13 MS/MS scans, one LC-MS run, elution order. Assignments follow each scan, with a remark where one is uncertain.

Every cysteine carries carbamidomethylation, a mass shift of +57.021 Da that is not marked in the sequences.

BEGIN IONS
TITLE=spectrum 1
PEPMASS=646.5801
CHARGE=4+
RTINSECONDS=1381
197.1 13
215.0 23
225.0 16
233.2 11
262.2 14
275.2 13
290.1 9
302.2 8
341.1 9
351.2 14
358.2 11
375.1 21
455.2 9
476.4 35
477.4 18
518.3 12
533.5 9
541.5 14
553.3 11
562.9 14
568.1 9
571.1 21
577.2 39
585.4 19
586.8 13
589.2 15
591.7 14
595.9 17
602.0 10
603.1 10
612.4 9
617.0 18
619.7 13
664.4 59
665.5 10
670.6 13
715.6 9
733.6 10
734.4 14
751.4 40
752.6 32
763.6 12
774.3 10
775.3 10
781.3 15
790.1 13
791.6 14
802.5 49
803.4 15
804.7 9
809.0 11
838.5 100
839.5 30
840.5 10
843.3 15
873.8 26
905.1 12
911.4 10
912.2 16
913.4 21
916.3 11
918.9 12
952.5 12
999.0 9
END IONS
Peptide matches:
1. EIGSSGSKTSAHSKQFLSSSTTISR (0.90)
Theoretical neutral mass: 2582.2936 Da
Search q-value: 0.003
Neutral mass: 2582.291 Da
Explained peaks: 262.2 = y2; 358.2 = y3-NH3; 375.1 = y3; 476.4 = y4; 664.4 = y6; 665.5 = y6 13C; 734.4 = y7-NH3 or b15-H2O(2+); 751.4 = y7; 790.1 = y14(2+); 838.5 = y8; 839.5 = y8 13C

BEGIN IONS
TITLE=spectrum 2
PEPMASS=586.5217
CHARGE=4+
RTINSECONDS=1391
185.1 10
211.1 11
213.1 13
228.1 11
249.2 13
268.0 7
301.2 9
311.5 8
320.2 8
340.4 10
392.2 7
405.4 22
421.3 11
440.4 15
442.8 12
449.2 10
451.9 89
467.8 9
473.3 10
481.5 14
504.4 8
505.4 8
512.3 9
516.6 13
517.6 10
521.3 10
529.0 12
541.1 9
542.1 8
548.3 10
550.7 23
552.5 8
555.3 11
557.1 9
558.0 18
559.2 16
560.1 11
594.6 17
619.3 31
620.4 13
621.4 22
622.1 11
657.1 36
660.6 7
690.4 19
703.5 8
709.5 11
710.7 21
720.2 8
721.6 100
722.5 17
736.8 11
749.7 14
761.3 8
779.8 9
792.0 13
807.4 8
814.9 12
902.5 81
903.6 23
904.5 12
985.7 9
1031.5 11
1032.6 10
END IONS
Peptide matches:
1. APEHGHGVEGGNVAEPDADVTER (0.90)
Theoretical neutral mass: 2342.0523 Da
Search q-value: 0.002
From protein: Hemopexin (HPX, A0AC11BH07)
Taxon: Ovis aries
Neutral mass: 2342.058 Da
Explained peaks: 405.4 = y3; 451.9 = y8(2+); 504.4 = y4; 619.3 = y5; 620.4 = y5 13C; 621.4 = b13(2+); 657.1 = b14(2+); 690.4 = y6; 721.6 = b15(2+); 779.8 = y15(2+); 902.5 = y8; 903.6 = y8 13C; 1031.5 = y9

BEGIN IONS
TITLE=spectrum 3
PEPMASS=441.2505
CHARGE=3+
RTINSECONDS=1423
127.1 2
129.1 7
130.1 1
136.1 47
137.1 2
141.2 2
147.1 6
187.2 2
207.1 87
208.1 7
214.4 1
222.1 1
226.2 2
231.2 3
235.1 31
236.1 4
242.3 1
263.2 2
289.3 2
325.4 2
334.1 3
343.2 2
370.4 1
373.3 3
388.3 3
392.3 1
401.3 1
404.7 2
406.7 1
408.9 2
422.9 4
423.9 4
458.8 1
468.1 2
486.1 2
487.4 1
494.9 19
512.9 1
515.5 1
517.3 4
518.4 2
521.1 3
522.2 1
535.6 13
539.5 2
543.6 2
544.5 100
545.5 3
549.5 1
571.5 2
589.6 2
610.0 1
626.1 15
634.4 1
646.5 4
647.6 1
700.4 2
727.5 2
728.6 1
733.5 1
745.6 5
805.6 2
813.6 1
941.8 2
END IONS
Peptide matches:
1. AYVDKVEELKK (0.99)
Theoretical neutral mass: 1320.7289 Da
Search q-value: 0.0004
Neutral mass: 1320.730 Da
Explained peaks: 129.1 = y1-H2O; 136.1 = immonium Y; 147.1 = y1; 207.1 = a2; 235.1 = b2; 334.1 = b3; 373.3 = y6(2+); 388.3 = y3; 494.9 = y8(2+); 517.3 = y4; 535.6 = y9-H2O(2+) or y9-NH3(2+); 544.5 = y9(2+); 626.1 = y10(2+); 646.5 = y5; 647.6 = y5 13C; 745.6 = y6

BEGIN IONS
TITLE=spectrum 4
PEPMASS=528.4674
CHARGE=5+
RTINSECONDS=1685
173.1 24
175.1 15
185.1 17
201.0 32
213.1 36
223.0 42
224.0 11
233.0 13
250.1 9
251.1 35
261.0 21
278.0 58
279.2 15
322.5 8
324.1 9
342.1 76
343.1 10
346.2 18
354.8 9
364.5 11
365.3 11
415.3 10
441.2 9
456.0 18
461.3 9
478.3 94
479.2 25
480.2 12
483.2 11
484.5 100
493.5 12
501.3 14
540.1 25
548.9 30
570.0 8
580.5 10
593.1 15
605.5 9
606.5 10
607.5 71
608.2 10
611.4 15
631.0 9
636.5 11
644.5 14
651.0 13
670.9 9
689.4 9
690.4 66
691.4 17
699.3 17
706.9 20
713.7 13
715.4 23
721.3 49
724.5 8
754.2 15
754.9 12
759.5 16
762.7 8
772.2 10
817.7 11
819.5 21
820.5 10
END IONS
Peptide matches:
1. ISYNPDEPSKPSNIESATKNYKR (0.99)
Theoretical neutral mass: 2637.3035 Da
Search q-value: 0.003
Neutral mass: 2637.301 Da
Explained peaks: 173.1 = a2; 175.1 = y1; 201.0 = b2; 478.3 = b4; 479.2 = b4 13C; 484.5 = y8(2+); 548.9 = y9(2+); 580.5 = y4; 607.5 = y16(3+); 690.4 = b6; 691.4 = b6 13C; 721.3 = y19(3+); 772.2 = b14(2+); 819.5 = b7; 820.5 = b7 13C

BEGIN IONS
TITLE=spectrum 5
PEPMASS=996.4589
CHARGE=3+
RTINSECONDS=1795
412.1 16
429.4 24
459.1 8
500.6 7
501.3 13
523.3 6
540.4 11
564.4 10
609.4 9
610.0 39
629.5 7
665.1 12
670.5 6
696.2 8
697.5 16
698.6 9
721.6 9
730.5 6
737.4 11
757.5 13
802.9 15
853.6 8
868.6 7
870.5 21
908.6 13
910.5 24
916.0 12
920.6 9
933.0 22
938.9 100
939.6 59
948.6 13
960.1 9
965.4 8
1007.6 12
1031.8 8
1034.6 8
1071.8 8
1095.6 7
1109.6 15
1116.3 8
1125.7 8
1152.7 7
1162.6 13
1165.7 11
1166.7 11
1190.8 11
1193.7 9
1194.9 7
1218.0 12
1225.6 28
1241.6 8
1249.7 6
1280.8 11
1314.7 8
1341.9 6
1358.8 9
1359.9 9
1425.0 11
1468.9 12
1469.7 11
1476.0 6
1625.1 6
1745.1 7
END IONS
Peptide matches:
1. SSPPGNAGSDGNAGNTEEQPSLYEKAPQGK (0.90)
Theoretical neutral mass: 2986.3541 Da
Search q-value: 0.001
From protein: Transmembrane protein 35A (TMEM35A, A0AC11DCW5)
Taxon: Ovis aries
Neutral mass: 2986.355 Da
Explained peaks: 429.4 = y4; 500.6 = y5; 523.3 = b6-NH3; 540.4 = b6; 609.4 = y11(2+); 737.4 = b9-H2O; 757.5 = y7; 870.5 = b10; 920.6 = y8; 938.9 = y17(2+) or y28(3+); 1034.6 = b22(2+); 1095.6 = b13-NH3; 1116.3 = b23(2+); 1358.8 = y27(2+)

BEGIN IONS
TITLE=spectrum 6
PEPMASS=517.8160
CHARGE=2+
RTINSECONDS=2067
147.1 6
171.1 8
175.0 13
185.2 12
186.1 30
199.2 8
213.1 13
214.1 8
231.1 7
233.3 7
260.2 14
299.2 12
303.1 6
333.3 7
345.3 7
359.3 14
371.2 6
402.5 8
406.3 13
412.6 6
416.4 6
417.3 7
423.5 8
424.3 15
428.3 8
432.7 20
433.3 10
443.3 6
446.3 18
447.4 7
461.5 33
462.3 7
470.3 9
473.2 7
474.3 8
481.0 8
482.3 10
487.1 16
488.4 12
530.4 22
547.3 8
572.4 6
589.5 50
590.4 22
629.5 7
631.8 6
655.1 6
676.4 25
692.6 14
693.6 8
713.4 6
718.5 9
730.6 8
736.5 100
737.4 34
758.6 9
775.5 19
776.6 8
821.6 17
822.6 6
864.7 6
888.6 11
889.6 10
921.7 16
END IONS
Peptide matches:
1. IGKFTEVLK (0.99)
Theoretical neutral mass: 1033.6172 Da
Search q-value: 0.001
Neutral mass: 1033.617 Da
Explained peaks: 147.1 = y1; 171.1 = b2; 260.2 = y2; 299.2 = b3; 359.3 = y3; 428.3 = b4-H2O; 446.3 = b4; 447.4 = b4 13C; 461.5 = y8(2+); 470.3 = y4-H2O; 488.4 = y4; 530.4 = b5-NH3; 547.3 = b5; 572.4 = y5-NH3; 589.5 = y5; 590.4 = y5 13C; 676.4 = b6; 718.5 = y6-H2O; 736.5 = y6; 737.4 = y6 13C; 775.5 = b7; 776.6 = b7 13C; 864.7 = y7; 888.6 = b8; 921.7 = y8

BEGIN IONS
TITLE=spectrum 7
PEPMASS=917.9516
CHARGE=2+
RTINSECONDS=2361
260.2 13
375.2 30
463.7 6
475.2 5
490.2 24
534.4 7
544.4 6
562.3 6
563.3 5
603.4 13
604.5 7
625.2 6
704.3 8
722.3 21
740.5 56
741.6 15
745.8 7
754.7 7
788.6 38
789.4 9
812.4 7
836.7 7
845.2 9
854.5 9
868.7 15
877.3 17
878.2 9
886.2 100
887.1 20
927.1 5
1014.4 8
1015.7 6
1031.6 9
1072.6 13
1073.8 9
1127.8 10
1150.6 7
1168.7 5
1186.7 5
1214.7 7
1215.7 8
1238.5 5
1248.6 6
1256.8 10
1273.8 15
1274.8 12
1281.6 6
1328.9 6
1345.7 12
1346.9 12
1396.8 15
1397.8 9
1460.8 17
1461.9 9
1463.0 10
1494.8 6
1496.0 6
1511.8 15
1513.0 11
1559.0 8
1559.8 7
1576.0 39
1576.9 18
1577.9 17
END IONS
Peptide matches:
1. VLDSFSNGM[+15.9949]KHLDDLK (0.99)
Theoretical neutral mass: 1833.8931 Da
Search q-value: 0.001
Neutral mass: 1833.889 Da
Explained peaks: 260.2 = y2; 375.2 = y3; 490.2 = y4; 534.4 = a5; 544.4 = b5-H2O; 562.3 = b5; 603.4 = y5; 740.5 = y6; 741.6 = y6 13C; 754.7 = y13(2+); 788.6 = b14(2+); 845.2 = b15(2+); 868.7 = y7; 1072.6 = y9; 1073.8 = y9 13C; 1168.7 = y10-H2O; 1186.7 = y10; 1214.7 = b11-H2O; 1215.7 = b11-NH3; 1256.8 = y11-NH3; 1273.8 = y11; 1274.8 = y11 13C; 1328.9 = b12-NH3; 1345.7 = b12; 1346.9 = b12 13C; 1460.8 = b13; 1461.9 = b13 13C; 1576.0 = b14; 1576.9 = b14 13C

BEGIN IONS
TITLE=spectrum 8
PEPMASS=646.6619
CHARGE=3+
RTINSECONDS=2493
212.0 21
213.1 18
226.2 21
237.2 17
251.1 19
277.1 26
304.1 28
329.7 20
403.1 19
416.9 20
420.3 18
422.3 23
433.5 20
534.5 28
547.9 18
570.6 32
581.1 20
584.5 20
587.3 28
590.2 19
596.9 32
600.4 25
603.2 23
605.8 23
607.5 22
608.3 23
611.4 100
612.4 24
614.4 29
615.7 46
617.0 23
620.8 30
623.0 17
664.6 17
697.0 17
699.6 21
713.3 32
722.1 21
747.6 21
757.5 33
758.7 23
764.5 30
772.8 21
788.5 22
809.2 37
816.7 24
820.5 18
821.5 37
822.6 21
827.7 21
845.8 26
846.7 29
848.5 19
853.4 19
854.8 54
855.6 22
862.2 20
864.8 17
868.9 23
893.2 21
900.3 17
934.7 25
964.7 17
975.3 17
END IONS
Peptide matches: not identified
Neutral mass: 1936.964 Da

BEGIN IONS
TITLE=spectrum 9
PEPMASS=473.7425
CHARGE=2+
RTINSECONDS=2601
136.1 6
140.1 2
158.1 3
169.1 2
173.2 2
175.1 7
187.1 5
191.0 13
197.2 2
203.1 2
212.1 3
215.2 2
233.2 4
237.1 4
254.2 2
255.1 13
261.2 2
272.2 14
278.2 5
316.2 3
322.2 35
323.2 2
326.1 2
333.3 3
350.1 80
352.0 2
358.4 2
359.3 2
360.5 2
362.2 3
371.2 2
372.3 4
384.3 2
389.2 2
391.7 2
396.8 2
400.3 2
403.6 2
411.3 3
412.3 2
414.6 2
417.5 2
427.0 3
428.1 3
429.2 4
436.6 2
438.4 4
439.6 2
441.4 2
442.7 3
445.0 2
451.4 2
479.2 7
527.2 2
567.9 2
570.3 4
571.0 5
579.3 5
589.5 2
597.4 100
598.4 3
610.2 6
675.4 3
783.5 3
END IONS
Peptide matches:
1. YWEPVPR (0.80)
Neutral mass: 945.470 Da
Explained peaks: 158.1 = y1-NH3; 175.1 = y1; 254.2 = y2-H2O; 255.1 = y2-NH3; 272.2 = y2; 322.2 = a2; 350.1 = b2; 479.2 = b3; 579.3 = y5-H2O; 597.4 = y5; 598.4 = y5 13C; 675.4 = b5; 783.5 = y6

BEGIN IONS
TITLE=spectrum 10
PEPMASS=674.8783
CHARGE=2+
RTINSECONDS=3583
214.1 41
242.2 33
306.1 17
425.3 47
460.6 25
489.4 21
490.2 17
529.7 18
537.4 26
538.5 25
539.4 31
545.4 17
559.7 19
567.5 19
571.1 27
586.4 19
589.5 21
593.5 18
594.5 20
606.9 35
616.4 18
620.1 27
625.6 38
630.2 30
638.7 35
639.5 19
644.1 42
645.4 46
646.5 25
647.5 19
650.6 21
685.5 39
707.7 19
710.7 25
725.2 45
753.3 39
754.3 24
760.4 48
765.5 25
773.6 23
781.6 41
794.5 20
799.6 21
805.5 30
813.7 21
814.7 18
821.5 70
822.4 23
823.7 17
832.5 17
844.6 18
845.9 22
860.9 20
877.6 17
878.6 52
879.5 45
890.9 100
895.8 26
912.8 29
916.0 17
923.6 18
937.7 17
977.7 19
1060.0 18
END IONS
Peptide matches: no confident match
Neutral mass: 1347.742 Da

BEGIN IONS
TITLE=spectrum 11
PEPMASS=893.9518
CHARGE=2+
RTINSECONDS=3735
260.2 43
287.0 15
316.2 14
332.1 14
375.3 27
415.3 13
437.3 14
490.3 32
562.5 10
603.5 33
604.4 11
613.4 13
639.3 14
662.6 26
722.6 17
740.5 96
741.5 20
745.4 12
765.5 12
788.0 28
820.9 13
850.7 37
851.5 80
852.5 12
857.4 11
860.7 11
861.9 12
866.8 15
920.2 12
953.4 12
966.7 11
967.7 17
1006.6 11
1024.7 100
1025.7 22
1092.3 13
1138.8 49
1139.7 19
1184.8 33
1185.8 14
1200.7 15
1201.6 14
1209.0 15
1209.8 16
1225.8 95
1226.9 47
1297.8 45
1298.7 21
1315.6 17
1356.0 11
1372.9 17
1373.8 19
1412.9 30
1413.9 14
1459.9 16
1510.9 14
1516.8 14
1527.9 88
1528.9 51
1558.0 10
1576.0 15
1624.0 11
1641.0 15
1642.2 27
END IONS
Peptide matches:
1. VLDSFSNGVQHLDDLK (0.98)
Theoretical neutral mass: 1785.8897 Da
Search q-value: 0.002
Neutral mass: 1785.889 Da
Explained peaks: 260.2 = y2; 375.3 = y3; 415.3 = b4; 490.3 = y4; 562.5 = b5; 603.5 = y5; 604.4 = y5 13C; 613.4 = y11(2+); 722.6 = y6-H2O; 740.5 = y6; 741.5 = y6 13C; 745.4 = b7-H2O; 788.0 = y14(2+); 851.5 = y7-NH3; 852.5 = y7-NH3 13C; 967.7 = y8; 1006.6 = y9-H2O; 1024.7 = y9; 1025.7 = y9 13C; 1138.8 = y10; 1139.7 = y10 13C; 1184.8 = b11; 1185.8 = b11 13C; 1225.8 = y11; 1226.9 = y11 13C; 1297.8 = b12; 1298.7 = b12 13C; 1372.9 = y12; 1373.8 = y12 13C; 1412.9 = b13; 1413.9 = b13 13C; 1459.9 = y13; 1510.9 = b14-NH3; 1527.9 = b14; 1528.9 = b14 13C; 1624.0 = b15-NH3; 1641.0 = b15

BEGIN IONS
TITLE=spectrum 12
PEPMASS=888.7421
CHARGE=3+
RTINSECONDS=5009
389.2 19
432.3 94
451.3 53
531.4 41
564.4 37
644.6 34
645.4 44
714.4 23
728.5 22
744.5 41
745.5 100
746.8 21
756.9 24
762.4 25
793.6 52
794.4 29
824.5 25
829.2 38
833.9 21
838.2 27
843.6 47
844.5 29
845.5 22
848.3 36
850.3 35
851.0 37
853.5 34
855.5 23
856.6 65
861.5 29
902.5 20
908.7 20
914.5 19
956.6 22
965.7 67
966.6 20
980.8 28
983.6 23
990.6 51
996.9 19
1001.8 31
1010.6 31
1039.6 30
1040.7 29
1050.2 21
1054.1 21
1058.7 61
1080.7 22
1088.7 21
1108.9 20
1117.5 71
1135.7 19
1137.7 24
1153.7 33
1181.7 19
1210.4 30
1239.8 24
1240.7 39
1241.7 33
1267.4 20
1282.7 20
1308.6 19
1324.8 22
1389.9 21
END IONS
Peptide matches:
1. EIFGTDVVEYECQEGYTLVGEAR (0.99)
Theoretical neutral mass: 2663.2061 Da
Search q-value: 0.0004
Neutral mass: 2663.204 Da
Explained peaks: 432.3 = y4; 531.4 = y5; 644.6 = y6; 645.4 = b6-H2O; 728.5 = y7-NH3; 744.5 = b7-H2O; 745.5 = y7; 762.4 = b7; 838.2 = y14(2+); 850.3 = b14(2+); 861.5 = b8; 902.5 = y15(2+); 908.7 = y8; 965.7 = y9; 966.6 = y9 13C; 990.6 = b9; 1001.8 = y17(2+); 1050.2 = y18-H2O(2+); 1135.7 = b10-H2O; 1153.7 = b10; 1210.4 = b21(2+); 1282.7 = b11

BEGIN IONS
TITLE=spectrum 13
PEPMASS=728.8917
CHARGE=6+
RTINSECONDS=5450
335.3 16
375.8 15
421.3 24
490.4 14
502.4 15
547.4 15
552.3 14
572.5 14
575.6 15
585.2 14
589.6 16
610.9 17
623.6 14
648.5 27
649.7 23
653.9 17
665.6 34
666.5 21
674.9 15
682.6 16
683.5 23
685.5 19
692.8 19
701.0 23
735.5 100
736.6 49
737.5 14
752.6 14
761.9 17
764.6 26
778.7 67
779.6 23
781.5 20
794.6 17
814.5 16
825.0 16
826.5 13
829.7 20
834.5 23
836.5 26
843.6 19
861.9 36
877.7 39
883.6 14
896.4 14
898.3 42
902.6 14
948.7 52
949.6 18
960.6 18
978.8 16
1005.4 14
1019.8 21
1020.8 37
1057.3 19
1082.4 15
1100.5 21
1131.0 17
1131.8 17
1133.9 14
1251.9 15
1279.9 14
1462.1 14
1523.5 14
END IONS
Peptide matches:
1. LLSHTLLVTLACHHPNDFTPAVHASLDKFLANVSTVLTSK (0.90)
Theoretical neutral mass: 4367.3100 Da
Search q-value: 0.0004
Neutral mass: 4367.307 Da
Explained peaks: 335.3 = y3; 547.4 = y5; 552.3 = b5; 648.5 = y6; 665.6 = b6; 735.5 = y7; 736.6 = y7 13C; 778.7 = b7; 779.6 = b7 13C; 834.5 = y8; 877.7 = b8; 948.7 = y9; 949.6 = y9 13C; 978.8 = b9; 1019.8 = y10; 1279.9 = y12

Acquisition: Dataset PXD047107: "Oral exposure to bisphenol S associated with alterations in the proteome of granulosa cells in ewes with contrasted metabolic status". This sample is of Ovis aries origin. The study examines how chronic oral bisphenol S exposure (0 or 50 µg/kg/day) affects the granulosa cell proteome of ewes on restricted or well-fed diets, in a 2x2 design with 4 pooled biological replicates per group. Granulosa cells lysed in SDS buffer; 50 µg protein run on SDS-PAGE, cut into 4 strips, in-gel reduced, alkylated, trypsin digested, C18 cleaned; nanoLC (C18, 90 min gradient) on LTQ Orbitrap Velos Pro, positive DDA top-20 CID. Sample conditions: strain: Ile-de-France; material: granulosa cells from preovulatory follicles; fraction: gel band 4. Peptides were generated by digestion with trypsin. What were the spectra measured on? LTQ Orbitrap Velos. Low-resolution MS/MS; allow 0.5 m/z on fragment masses.